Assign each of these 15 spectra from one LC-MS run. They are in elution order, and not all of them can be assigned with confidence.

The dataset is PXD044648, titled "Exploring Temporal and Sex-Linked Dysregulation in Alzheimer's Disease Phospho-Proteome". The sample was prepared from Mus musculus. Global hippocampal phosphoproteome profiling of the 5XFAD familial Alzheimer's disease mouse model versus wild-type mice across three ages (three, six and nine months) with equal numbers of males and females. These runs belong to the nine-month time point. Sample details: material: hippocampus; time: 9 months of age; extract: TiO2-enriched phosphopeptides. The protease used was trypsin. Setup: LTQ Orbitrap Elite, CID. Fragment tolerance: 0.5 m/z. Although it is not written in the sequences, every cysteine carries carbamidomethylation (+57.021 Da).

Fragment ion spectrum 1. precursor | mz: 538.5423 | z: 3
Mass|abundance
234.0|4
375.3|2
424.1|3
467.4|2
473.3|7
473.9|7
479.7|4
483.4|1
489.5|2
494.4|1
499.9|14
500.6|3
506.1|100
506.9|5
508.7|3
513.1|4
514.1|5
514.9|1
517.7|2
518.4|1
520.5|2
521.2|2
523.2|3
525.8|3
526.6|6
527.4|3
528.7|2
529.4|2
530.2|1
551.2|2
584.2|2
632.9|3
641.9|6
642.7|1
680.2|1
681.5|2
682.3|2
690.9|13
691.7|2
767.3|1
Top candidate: RKS[Phospho]LS[Phospho]DSESDDSK, probability 60%; or RKS[Phospho]LSDS[Phospho]ESDDSK, probability 20%; or RKSLS[Phospho]DS[Phospho]ESDDSK, probability 10%
From protein: Chromobox protein homolog 3 (Cbx3, P23198)
Marked peaks for the leading candidate: 506.1 parent-H3PO4+++; 526.6 b9-H3PO4++; 584.2 b10-H3PO4++; 641.9 b11-H3PO4++; 690.9 b11++

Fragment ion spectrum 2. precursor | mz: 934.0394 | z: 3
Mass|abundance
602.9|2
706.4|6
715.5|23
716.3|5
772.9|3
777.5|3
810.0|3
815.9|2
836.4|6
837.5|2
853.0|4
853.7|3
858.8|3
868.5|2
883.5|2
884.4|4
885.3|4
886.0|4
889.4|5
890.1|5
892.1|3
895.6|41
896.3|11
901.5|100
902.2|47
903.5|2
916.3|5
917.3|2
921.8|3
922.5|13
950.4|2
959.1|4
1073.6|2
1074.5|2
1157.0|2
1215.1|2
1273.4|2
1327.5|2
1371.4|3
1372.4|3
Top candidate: GS[Phospho]LDSDNDDEKDPQHSSNATHHADK, probability 50%; or GSLDS[Phospho]DNDDEKDPQHSSNATHHADK, probability 40%
From protein: Anion exchange protein (Slc4a4, E9Q8N8)
Marked peaks for the leading candidate: 715.5 y13++; 772.9 y14++; 884.4 b8; 959.1 y17++; 1273.4 b12-H3PO4; 1327.5 b24++; 1371.4 b12; 1372.4 b12 13C

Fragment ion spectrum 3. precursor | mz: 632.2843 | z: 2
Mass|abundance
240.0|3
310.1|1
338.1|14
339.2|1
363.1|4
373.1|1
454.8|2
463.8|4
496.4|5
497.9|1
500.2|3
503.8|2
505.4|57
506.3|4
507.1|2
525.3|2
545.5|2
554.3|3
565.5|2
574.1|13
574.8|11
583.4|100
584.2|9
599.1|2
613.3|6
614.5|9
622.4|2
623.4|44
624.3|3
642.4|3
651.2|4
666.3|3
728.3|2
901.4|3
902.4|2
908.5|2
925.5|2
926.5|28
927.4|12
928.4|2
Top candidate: VGT[Phospho]PTDIHSEK, probability 99%
Monoisotopic mass: 1262.5544 Da; Matched intensity: 78%; Bonds covered: 5 of 10; From protein: Ankyrin-2 (Ank2, Q8C8R3)
Marked peaks: 240.0 b3-H3PO4; 310.1 a3; 338.1 b3; 363.1 y3; 463.8 y8++; 500.2 y4; 505.4 y9-H3PO4++; 554.3 y9++; 583.4 parent-H3PO4++; 613.3 y5; 623.4 parent-H2O++; 651.2 b6; 666.3 b7-H3PO4; 901.4 b8; 902.4 b8 13C; 926.5 y8; 927.4 y8 13C

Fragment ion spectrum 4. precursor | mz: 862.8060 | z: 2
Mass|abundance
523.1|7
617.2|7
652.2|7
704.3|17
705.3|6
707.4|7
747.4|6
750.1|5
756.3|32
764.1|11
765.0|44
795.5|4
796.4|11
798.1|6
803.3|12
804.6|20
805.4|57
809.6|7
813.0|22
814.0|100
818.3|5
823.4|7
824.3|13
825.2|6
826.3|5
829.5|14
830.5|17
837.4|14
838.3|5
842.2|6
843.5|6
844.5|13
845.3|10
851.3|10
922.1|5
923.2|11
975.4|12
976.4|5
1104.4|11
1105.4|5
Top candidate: S[Phospho]ASS[Phospho]GAEGDVSSEREP, probability 35%; or S[Phospho]AS[Phospho]SGAEGDVSSEREP, probability 30%; or SAS[Phospho]S[Phospho]GAEGDVSSEREP, probability 25%
From protein: D-aminoacyl-tRNA deacylase 1 (Dtd1, Q9DD18)
Marked peaks for the leading candidate: 523.1 b6-H3PO4; 617.2 y5; 652.2 b7-H3PO4; 704.3 y6; 705.3 y6 13C; 750.1 b7; 756.3 b15-H3PO4++; 803.3 y7; 805.4 b15++; 814.0 parent-H3PO4++; 824.3 b9-H3PO4; 825.2 b9-H3PO4 13C; 922.1 b9; 923.2 b10-H3PO4; 975.4 y9; 976.4 y9 13C; 1104.4 y10; 1105.4 y10 13C

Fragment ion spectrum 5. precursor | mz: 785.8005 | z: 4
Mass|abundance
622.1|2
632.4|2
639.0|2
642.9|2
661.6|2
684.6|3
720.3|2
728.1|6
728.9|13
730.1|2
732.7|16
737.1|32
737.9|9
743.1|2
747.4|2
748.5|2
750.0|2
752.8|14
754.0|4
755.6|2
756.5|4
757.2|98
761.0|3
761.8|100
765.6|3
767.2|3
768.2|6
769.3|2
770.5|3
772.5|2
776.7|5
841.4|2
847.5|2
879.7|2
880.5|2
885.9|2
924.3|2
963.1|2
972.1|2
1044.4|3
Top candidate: EEEDKEDEEKPKIEDVGS[Phospho]DEEDDS[Phospho]GK, probability 90%
Monoisotopic mass: 3139.1803 Da; Matched intensity: 31%; Bonds covered: 0 of 25; From protein: Heat shock protein HSP 90-beta (Hsp90ab1, P11499)
Marked peaks: 728.9 b19-H3PO4+++; 761.8 parent-H3PO4++++

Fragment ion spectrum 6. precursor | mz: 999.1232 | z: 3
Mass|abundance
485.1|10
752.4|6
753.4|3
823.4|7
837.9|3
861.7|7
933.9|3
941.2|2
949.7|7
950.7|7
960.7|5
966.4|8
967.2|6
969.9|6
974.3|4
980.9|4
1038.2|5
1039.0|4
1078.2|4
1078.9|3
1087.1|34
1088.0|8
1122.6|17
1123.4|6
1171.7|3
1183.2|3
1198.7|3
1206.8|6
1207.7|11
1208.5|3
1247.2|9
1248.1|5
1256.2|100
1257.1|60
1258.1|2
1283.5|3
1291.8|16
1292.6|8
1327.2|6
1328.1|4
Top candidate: AEAAAAPAVAPGPAQPGHVS[Phospho]PTPATTS[Phospho]PGEK, probability 60%; or AEAAAAPAVAPGPAQPGHVS[Phospho]PTPAT[Phospho]TSPGEK, probability 5%; or AEAAAAPAVAPGPAQPGHVSPT[Phospho]PATTS[Phospho]PGEK, probability 5%; or AEAAAAPAVAPGPAQPGHVS[Phospho]PTPATT[Phospho]SPGEK, probability 5%
Marked peaks for the leading candidate: 485.1 b6; 752.4 b9; 753.4 b9 13C; 823.4 b10; 1087.1 y21++; 1122.6 y22++; 1207.7 y24++; 1247.2 y25-H2O++; 1256.2 y25++; 1291.8 y26++; 1327.2 y27++

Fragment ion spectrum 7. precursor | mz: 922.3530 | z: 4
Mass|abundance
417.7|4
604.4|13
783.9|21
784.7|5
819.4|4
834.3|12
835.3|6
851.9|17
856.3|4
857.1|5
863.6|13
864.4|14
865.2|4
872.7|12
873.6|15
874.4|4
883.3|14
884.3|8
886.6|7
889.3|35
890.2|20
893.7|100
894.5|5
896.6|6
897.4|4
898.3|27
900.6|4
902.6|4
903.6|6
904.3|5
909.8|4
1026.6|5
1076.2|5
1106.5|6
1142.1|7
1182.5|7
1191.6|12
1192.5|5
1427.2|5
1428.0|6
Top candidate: GPSS[Phospho]QEDESGGLEDS[Phospho]PDRGACSTPEM[Oxidation]PQFESVK, probability 10%; or GPS[Phospho]SQEDESGGLEDS[Phospho]PDRGACSTPEM[Oxidation]PQFESVK, probability 10%; or GPSSQEDES[Phospho]GGLEDS[Phospho]PDRGACSTPEM[Oxidation]PQFESVK, probability 10%; or GPSSQEDESGGLEDS[Phospho]PDRGACST[Phospho]PEM[Oxidation]PQFESVK, probability 5%
Marked peaks for the leading candidate: 417.7 y7++; 604.4 y10++; 834.3 y7; 835.3 y7 13C; 893.7 y25-H3PO4+++; 898.3 parent-H3PO4++++; 1026.6 y18++; 1191.6 b23-H3PO4++

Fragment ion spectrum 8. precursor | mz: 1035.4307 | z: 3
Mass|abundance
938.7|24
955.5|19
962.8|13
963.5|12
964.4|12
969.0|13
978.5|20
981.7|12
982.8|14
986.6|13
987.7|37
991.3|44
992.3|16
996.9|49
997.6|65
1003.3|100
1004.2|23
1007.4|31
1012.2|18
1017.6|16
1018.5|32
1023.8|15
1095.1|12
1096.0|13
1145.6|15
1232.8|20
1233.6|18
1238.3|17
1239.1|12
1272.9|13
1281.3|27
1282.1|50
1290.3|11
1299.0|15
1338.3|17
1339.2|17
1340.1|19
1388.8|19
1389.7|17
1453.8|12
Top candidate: AEGATLSNATGAVES[Phospho]TSQAGDRGSVS[Phospho]SYDR, probability 10%; or AEGATLSNATGAVES[Phospho]TSQAGDRGSVSS[Phospho]YDR, probability 10%; or AEGATLSNATGAVESTSQAGDRGS[Phospho]VS[Phospho]SYDR, probability 5%; or AEGATLSNATGAVESTSQAGDRGS[Phospho]VSS[Phospho]YDR, probability 5%
Marked peaks for the leading candidate: 955.5 b11-H2O; 969.0 y28+++; 1003.3 parent-H3PO4+++; 1017.6 y19-H3PO4++; 1095.1 y20++; 1145.6 y21++; 1238.3 y23++; 1338.3 y25++; 1388.8 y26++

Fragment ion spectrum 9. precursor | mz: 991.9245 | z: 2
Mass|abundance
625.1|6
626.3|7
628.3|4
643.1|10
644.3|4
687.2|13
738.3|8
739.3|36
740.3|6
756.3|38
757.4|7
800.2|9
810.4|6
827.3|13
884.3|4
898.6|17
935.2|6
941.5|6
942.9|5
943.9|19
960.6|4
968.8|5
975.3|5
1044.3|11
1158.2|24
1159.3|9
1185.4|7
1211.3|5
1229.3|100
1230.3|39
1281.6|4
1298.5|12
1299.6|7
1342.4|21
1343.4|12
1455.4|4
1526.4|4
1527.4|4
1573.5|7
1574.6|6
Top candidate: [Gln->pyro-Glu]-QMSEPEEELVTSTT[Phospho]PNK, probability 40%; or [Gln->pyro-Glu]-QMSEPEEELVTST[Phospho]TPNK, probability 10%; or TMPLLSQHS[Phospho]RGGCSSER, probability 10%; or [Gln->pyro-Glu]-QMSEPEEELVTS[Phospho]TTPNK, probability 10%
Marked peaks for the leading candidate: 810.4 y7-H2O; 827.3 y14++; 1281.6 y11-NH3; 1298.5 y11; 1299.6 y11 13C

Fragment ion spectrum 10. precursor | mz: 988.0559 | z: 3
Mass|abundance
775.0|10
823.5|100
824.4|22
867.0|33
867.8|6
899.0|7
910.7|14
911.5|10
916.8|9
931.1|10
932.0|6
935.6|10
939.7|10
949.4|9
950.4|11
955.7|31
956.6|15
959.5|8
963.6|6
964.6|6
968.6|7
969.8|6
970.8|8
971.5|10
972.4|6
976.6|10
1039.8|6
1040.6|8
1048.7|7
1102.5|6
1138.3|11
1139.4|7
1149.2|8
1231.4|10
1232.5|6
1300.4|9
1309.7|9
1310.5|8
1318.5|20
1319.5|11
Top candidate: SEQSSM[Oxidation]SIEFGQES[Phospho]PEHSFAM[Oxidation]DFSR, probability 60%; or SEQSSM[Oxidation]SIEFGQESPEHSFAM[Oxidation]DFS[Phospho]R, probability 15%; or SEQSSM[Oxidation]SIEFGQESPEHS[Phospho]FAM[Oxidation]DFSR, probability 10%
From protein: Microtubule-associated protein 1B (Map1b, B2RQQ5)
Marked peaks for the leading candidate: 935.6 y16-H3PO4++; 955.7 parent-H3PO4+++; 976.6 y8; 1149.2 y19++; 1309.7 y22++

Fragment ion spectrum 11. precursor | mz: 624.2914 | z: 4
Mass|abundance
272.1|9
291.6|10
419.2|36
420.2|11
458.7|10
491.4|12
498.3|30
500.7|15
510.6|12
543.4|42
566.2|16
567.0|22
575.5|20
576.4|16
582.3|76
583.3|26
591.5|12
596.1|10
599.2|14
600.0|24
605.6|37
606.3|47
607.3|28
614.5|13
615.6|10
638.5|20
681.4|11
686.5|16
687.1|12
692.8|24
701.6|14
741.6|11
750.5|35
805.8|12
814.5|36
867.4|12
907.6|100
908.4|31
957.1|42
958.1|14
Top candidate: LDDGHLNNSLGS[Phospho]PVQADVYFPR, probability 65%; or LDDGHLNNS[Phospho]LGSPVQADVYFPR, probability 25%
Marked peaks for the leading candidate: 272.1 y2; 291.6 y4++; 419.2 y3; 420.2 y3 13C; 498.3 y8++; 582.3 y4; 583.3 y4 13C; 600.0 parent-H3PO4++++; 681.4 y5; 701.6 b14-H3PO4++; 750.5 b14++; 814.5 b15++; 867.4 y7; 907.6 b17++; 957.1 b18++

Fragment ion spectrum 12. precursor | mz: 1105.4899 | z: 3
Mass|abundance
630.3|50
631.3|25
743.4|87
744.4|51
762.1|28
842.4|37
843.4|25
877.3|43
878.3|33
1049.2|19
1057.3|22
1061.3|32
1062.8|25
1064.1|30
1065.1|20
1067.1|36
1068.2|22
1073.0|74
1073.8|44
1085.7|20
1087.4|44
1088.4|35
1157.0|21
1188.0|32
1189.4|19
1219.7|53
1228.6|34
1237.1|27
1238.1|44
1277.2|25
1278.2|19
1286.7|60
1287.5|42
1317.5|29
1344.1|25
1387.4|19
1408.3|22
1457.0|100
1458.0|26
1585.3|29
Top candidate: SPDLGEYDPLTQADSDES[Phospho]EDDLVLNLQQK, probability 40%; or SPDLGEYDPLTQADS[Phospho]DESEDDLVLNLQQK, probability 40%; or SPDLGEYDPLT[Phospho]QADSDESEDDLVLNLQQK, probability 5%
From protein: Protein FAM234B (Fam234b, Q8BYI8)
Marked peaks for the leading candidate: 630.3 y5; 631.3 y5 13C; 743.4 y6; 744.4 y6 13C; 762.1 b7; 842.4 y7; 843.4 y7 13C; 877.3 b8; 1064.1 y18++; 1073.0 parent-H3PO4+++; 1087.4 b10; 1088.4 b10 13C; 1188.0 b22-H3PO4++; 1219.7 y21++; 1237.1 b22++; 1277.2 y22++; 1286.7 b23++; 1387.4 b13; 1457.0 b26++

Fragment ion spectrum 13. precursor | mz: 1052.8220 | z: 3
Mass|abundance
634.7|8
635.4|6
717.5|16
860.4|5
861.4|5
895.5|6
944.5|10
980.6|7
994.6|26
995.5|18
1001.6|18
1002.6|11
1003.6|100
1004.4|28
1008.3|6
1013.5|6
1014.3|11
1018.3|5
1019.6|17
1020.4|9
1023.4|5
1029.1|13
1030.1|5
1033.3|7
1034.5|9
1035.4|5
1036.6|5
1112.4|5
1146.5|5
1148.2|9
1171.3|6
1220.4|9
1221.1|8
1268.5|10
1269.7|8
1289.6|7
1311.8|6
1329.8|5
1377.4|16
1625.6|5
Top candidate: S[Phospho]QAIVNQNSETELMLEGDDDAVSLLQEK, probability 30%; or SQAIVNQNS[Phospho]ETELMLEGDDDAVSLLQEK, probability 20%; or SQAIVNQNSET[Phospho]ELMLEGDDDAVSLLQEK, probability 10%
Marked peaks for the leading candidate: 717.5 y6; 1003.6 y18++; 1029.1 b19-H3PO4++; 1220.4 b22++; 1377.4 b25++; 1625.6 b14

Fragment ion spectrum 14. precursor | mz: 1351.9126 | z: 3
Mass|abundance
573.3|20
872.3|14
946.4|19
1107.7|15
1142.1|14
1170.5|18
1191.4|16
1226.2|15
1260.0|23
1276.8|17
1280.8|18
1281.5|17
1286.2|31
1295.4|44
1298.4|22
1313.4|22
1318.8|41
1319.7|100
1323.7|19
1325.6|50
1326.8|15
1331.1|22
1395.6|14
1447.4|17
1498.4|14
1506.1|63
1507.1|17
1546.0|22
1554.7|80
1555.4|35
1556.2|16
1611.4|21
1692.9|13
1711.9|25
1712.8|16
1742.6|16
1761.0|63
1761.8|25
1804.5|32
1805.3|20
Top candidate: EFGISPSDIPFS[Phospho]QGGGSRPDLSPSYDYDDFS[Phospho]PSITR, probability 40%; or EFGISPSDIPFSQGGGSRPDLS[Phospho]PSYDYDDFS[Phospho]PSITR, probability 20%; or EFGISPSDIPFSQGGGS[Phospho]RPDLSPSYDYDDFS[Phospho]PSITR, probability 10%
Marked peaks for the leading candidate: 573.3 y5; 872.3 b17++ or y14++; 946.4 b9; 1107.7 b22-H3PO4++; 1142.1 y30+++; 1260.0 y34+++; 1281.5 b25-H3PO4++; 1319.7 parent-H3PO4+++; 1395.6 y11; 1506.1 y26++; 1554.7 y27++; 1611.4 y28++; 1711.9 y31-H3PO4++ or y30++; 1742.6 y14; 1761.0 y31++; 1804.5 y32++

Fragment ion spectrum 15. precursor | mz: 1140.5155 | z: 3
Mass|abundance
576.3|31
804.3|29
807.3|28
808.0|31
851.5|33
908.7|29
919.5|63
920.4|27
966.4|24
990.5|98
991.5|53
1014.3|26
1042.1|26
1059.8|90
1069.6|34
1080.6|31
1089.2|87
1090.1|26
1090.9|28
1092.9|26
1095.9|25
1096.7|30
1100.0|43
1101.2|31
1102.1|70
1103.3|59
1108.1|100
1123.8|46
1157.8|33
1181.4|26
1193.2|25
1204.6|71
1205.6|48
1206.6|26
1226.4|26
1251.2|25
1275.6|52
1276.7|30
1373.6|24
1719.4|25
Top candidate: HLS[Phospho]NVSSTGSIDM[Oxidation]VDS[Phospho]PQLATLADEVSASLAK, probability 10%; or HLSNVS[Phospho]STGSIDM[Oxidation]VDS[Phospho]PQLATLADEVSASLAK, probability 10%; or HLSNVSSTGS[Phospho]IDM[Oxidation]VDS[Phospho]PQLATLADEVSASLAK, probability 10%; or HLSNVSS[Phospho]TGSIDM[Oxidation]VDS[Phospho]PQLATLADEVSASLAK, probability 10%
Marked peaks for the leading candidate: 576.3 y6; 804.3 y8; 807.3 y16++; 919.5 y9; 920.4 y9 13C; 990.5 y10; 991.5 y10 13C; 1108.1 parent-H3PO4+++; 1204.6 y12; 1205.6 y12 13C; 1251.2 b23++; 1275.6 y13; 1276.7 y13 13C